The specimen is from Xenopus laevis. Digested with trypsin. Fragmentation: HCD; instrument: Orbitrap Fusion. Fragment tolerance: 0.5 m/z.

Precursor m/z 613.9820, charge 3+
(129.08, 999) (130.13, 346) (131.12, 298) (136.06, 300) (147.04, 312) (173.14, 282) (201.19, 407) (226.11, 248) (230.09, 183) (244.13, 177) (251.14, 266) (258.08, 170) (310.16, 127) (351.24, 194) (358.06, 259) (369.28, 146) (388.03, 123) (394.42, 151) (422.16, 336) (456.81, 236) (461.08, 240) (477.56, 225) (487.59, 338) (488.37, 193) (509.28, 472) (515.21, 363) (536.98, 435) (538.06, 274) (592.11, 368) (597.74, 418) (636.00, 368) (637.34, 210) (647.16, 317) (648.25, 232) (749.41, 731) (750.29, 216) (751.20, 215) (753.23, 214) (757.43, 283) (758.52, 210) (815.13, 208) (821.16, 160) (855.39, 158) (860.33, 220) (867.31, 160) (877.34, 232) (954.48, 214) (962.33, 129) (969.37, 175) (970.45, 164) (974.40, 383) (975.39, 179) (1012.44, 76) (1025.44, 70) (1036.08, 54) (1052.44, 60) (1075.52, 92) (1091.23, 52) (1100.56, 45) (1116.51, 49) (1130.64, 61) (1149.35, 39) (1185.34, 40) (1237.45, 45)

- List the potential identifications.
  MFKETQTPQLVDAGFK
Estimated confidence: very strong
Could also be: none

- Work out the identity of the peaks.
  y1 +K at 147.04 | y3 +GF at 351.24 | y4 +A at 422.16 | y5 +D at 536.98 | y6 +V at 636.00 | y7 +L at 749.41 | y8 +Q at 877.34 | y9 +P at 974.40 | y9^2+ at 487.59 | y10 +T at 1075.52 | y15^2+ at 855.39 | b5 at 637.34 | b9 at 1091.23 | y1-H2O at 129.08 | y8-NH3 at 860.33 | a2 at 251.14 | y7 isotope at 750.29 | y9 isotope at 975.39

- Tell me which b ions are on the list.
  b5 and b9.